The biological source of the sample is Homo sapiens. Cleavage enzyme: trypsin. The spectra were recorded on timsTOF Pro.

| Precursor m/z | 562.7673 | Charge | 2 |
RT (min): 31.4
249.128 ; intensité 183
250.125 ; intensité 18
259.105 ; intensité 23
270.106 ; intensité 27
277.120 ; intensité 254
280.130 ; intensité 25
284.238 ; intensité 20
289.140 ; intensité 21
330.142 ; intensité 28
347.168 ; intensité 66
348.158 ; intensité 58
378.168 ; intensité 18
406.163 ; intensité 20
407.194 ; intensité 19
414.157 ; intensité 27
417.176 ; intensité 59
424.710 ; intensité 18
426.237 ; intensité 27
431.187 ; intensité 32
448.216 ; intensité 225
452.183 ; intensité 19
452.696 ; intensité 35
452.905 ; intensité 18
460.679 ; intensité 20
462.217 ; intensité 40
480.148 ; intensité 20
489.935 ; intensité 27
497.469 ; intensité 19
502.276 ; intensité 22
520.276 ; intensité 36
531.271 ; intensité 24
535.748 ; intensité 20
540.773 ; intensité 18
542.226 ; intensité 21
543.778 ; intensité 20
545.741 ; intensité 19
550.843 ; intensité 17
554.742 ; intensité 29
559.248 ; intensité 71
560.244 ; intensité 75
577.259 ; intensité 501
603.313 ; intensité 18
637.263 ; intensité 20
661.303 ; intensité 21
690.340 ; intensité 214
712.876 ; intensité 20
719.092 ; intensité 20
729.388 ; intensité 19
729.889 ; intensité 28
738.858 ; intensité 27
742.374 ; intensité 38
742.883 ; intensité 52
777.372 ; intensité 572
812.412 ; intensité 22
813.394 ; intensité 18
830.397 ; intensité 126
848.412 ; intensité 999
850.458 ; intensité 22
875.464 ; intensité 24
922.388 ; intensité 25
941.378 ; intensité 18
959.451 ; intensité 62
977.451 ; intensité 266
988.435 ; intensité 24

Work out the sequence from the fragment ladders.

Precursor (2+) at m/z 562.7673: neutral mass 1123.520 Da.

y ladder from the C-terminus, baseline water + proton = 19.018:
y 347.168: +328.150 = an open gap
y 448.216: +101.048 = T
y 577.259: +129.043 = E
y 690.340: +113.081 = L/I
y 777.372: +87.032 = S
y 848.412: +71.040 = A
y 977.451: +129.039 = E
Interval from the last y ion to the full peptide (MH+): 147.08 = F

b series | from N-terminus | start H+ (1.007):
b2 277.120: +276.113 = a gap that may be E + F (this step gives no order)
b3 348.158: +71.038 = A

Putting the steps together: FEASLET<328.150>. This is not a full sequence. Any L could be I.

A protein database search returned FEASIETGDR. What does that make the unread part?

328.150 Da is GDR, whose residues add up to 328.150.
Its calculated mass is 1123.515 Da, and the precursor gives 1123.520.

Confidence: secure, 99%
Annotation: y3 347.168; y4 448.216; y5 577.259; y6 690.340; y7 777.372; y8 848.412; y8^2 424.710; y9 977.451; b2 277.120; b3 348.158; y4-NH3 431.187; y5-H2O 559.248; y5-H2O^2 280.130; y8-H2O 830.397; y9-H2O 959.451; b2-H2O 259.105; b3-H2O 330.142; b4-H2O 417.176; a2 249.128